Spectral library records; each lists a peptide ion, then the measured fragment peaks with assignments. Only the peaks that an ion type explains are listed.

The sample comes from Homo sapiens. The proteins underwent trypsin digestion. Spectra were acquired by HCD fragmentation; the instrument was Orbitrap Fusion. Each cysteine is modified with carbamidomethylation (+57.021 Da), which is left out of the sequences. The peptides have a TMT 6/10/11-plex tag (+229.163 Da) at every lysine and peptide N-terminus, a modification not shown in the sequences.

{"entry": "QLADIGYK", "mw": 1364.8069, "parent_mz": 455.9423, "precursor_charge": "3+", "moz": [657.375, 376.275, 596.359, 136.075, 230.169, 358.228, 471.311, 539.336, 542.349, 330.232, 827.480, 443.317, 187.070, 270.174, 824.469, 709.440], "I": [100, 67, 52, 51, 47, 38, 32, 27, 17, 8, 6, 5, 4, 2, 2, 2], "assignment": ["b4", "y1", "y3", "Imm-Y", "tag ion", "b1", "b2", "y2", "b3", "a1", "b6", "a2", "internal AD", "y2 2+", "y5", "y4"]}
Reliability: high, 99%

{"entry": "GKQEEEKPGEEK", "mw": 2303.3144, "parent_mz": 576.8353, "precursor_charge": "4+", "moz": [230.170, 788.433, 376.275, 573.349, 505.317, 506.308, 580.323, 451.276, 691.383, 634.350, 572.833, 572.579, 572.332, 637.871, 702.395, 758.947, 644.019, 515.800, 1159.636, 643.681, 394.719, 821.943, 600.674, 830.939], "I": [100, 79, 24, 20, 17, 17, 16, 15, 14, 12, 12, 12, 12, 12, 11, 10, 9, 8, 8, 7, 7, 7, 6, 6], "assignment": ["tag ion", "y5", "y1", "y6 2+", "y2", "b7 3+", "b6 2+", "b4 2+", "y4", "y3", "p-NH3 4+ isotope", "p-NH3 4+", "p-H2O 4+", "y7 2+", "y8 2+", "b7 2+", "b11 3+ isotope", "b5 2+", "b6", "b11 3+", "y5 2+", "y10-H2O 2+", "b10 3+", "y10 2+"]}
Reliability: high, 99%

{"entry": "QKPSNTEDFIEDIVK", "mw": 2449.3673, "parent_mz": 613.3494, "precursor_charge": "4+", "moz": [679.868, 475.343, 376.275, 753.403, 120.081, 230.170, 622.355, 507.310, 931.982, 703.452, 588.428, 358.245, 832.496, 557.833, 809.944, 671.359, 715.484, 245.077, 227.066, 450.289, 670.864, 814.484, 243.133, 874.972, 1358.724, 874.464, 549.324, 687.486, 644.253, 744.393], "I": [100, 46, 36, 27, 24, 11, 10, 9, 9, 9, 7, 6, 6, 5, 4, 4, 3, 3, 3, 3, 2, 2, 2, 2, 1, 1, 1, 1, 1, 1], "assignment": ["b8 2+", "y2", "y1", "b9 2+", "Imm-F", "tag ion", "b7 2+", "b5 2+", "b12 2+", "y4", "y3", "b2 2+", "y5", "b6 2+", "b10 2+", "b8-NH3 2+", "b2", "internal ED", "internal ED-H2O", "b4 2+", "b8-H2O 2+", "y5-H2O", "internal IE", "b11 2+ isotope", "b8", "b11 2+", "b6-NH3 2+", "a2", "internal PSNTED", "b9-H2O 2+"]}
Reliability: high, 99%

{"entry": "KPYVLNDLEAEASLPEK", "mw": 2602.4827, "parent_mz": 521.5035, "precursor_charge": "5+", "moz": [376.274, 644.885, 602.370, 230.170, 505.318, 473.808, 301.688, 136.075, 701.426, 424.274, 530.354, 765.953, 201.086, 233.127, 261.124, 487.306, 183.076, 199.107, 173.092, 587.375, 201.123, 636.372, 757.430, 227.103], "I": [100, 78, 51, 46, 43, 33, 32, 31, 19, 18, 18, 17, 16, 15, 12, 10, 8, 8, 7, 7, 7, 7, 6, 5], "assignment": ["y1", "b7 2+", "y3", "tag ion", "y2", "b4 2+", "y3 2+", "Imm-Y", "b8 2+", "b3 2+", "b5 2+", "b9 2+", "internal EA", "internal PY-CO", "internal PY", "y2-H2O", "internal EA-H2O", "internal PE-CO", "internal EA-CO", "b6 2+", "internal SL", "b7-NH3 2+", "b9-NH3 2+", "internal PE"]}
Reliability: high, 99%

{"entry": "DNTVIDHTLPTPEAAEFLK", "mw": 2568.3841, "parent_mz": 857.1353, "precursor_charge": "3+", "moz": [887.465, 230.170, 554.284, 376.275, 659.356, 1133.641, 512.767, 489.357, 120.081, 636.427, 772.437, 563.289, 1331.753, 560.285, 836.514, 907.541, 298.140, 227.102, 765.466, 1024.523, 199.107, 345.196, 631.362, 171.112, 369.174], "I": [100, 68, 59, 49, 39, 37, 32, 30, 28, 27, 26, 26, 25, 22, 21, 17, 17, 15, 14, 14, 13, 12, 8, 8, 7], "assignment": ["b6", "tag ion", "b8-H2O 2+", "y1", "b4", "y8", "b7 2+", "y2", "Imm-F", "y3", "b5", "b8 2+", "y10", "b3", "y5", "y6", "internal PEA", "internal PE", "y4", "b7", "internal PT", "b1", "a4", "internal PT-CO", "internal PEAA"]}
Reliability: high, 99%